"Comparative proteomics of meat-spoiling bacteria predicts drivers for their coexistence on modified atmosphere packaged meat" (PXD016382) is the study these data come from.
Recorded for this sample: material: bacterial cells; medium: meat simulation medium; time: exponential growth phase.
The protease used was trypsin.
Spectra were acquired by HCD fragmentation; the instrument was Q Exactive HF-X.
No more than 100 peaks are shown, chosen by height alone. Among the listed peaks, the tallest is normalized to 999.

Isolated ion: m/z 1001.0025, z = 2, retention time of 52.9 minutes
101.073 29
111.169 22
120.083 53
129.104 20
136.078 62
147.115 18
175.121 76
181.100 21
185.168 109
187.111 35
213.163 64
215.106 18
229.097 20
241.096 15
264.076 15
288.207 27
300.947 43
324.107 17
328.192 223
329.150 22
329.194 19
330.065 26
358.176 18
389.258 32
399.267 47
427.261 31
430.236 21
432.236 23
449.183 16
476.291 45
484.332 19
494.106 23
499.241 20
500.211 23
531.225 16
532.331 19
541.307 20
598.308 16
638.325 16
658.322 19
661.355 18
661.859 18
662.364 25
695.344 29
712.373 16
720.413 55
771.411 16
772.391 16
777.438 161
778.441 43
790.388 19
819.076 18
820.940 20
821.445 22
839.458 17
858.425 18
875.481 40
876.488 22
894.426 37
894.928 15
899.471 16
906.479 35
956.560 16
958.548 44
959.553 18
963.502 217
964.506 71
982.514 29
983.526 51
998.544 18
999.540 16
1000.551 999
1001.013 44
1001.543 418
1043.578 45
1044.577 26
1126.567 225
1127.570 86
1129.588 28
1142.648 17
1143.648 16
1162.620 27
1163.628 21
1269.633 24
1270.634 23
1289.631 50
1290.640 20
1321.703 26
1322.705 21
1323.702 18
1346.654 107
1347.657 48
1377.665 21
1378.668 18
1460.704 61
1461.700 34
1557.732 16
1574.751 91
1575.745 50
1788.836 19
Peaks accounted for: 120.083 = immonium F; 136.078 = immonium Y; 175.121 = y1; 185.168 = a2; 187.111 = int. DV-CO; 213.163 = b2; 215.106 = int. DV; 229.097 = int. NN; 288.207 = y2; 328.192 = b3; 329.150 = int. DVN; 329.194 = b3 M+1; 389.258 = y3; 399.267 = a4; 427.261 = b4; 449.183 = int. NNGY; 476.291 = y4; 541.307 = b5; 638.325 = b6-NH3; 695.344 = b7-NH3; 712.373 = b7; 720.413 = y6; 777.438 = y7; 778.441 = y7 M+1; 906.479 = y8; 963.502 = y9; 964.506 = y9 M+1; 1126.567 = y10; 1127.570 = y10 M+1; 1289.631 = y11; 1290.640 = y11 M+1; 1346.654 = y12; 1347.657 = y12 M+1; 1460.704 = y13; 1461.700 = y13 M+1; 1557.732 = y14-NH3; 1574.751 = y14; 1575.745 = y14 M+1; 1788.836 = y16
Proposed peptide: VIDVNNGYYGEGPFSTIR - very strong
Modifications: none
Monoisotopic mass: 1999.9640 Da
Precursor error: +13.2 ppm
Matched intensity: 46%
Cleavages seen: 15 of 17
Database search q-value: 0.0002
From protein: Probable butyrate kinase (buk, A0A2X0QIZ3)
Species: Brochothrix thermosphacta
Neutral mass: 1999.990 Da
Order taken from the database: V1-I2, P13-F14